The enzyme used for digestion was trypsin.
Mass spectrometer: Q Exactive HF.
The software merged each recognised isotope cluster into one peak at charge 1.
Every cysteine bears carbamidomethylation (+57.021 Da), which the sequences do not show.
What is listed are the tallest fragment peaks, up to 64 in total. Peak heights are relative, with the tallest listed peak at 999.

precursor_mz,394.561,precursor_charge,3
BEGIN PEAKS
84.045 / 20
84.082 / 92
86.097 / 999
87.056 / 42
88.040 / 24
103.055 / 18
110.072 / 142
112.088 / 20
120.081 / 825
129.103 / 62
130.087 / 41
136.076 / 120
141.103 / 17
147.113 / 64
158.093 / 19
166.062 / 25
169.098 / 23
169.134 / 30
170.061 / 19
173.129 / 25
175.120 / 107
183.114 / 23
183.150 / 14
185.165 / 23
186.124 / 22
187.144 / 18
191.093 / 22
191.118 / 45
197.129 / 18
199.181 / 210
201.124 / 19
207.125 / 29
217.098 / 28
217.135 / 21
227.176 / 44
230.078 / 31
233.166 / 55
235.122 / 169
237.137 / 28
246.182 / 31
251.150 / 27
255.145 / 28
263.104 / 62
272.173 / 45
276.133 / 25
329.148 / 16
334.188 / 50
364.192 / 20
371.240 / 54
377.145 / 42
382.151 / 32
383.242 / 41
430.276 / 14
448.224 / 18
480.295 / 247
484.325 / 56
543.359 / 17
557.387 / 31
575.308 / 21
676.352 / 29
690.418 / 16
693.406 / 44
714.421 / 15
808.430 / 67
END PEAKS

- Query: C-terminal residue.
  Lysine (K).

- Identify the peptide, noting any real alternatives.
  LLFDNVPHVK
Reliability: high, 99%

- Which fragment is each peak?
  86.097 (immonium L/I); 120.081 (immonium F); 480.295 (y4); 199.181 (a2); 235.122 (internal PH); 110.072 (immonium H); 84.082 (immonium K-NH3); 808.430 (y7); 147.113 (y1); 263.104 (internal FD); 129.103 (y1-H2O); 334.188 (internal VPH); 227.176 (b2); 693.406 (y6); 377.145 (internal FDN); 87.056 (immonium N); 130.087 (y1-NH3); 383.242 (y3); 230.078 (internal DN); 246.182 (y2); 169.134 (internal VP-CO); 207.125 (internal PH-CO); 237.137 (internal HV); 88.040 (immonium D); 197.129 (internal VP); 329.148 (internal DNV)

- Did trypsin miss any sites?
  The peptide contains none.

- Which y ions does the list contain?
  y1, y2, y3, y4, y6 and y7.

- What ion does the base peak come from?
  Peak m/z 86.097 -> immonium L/I: the immonium ion of leucine or isoleucine.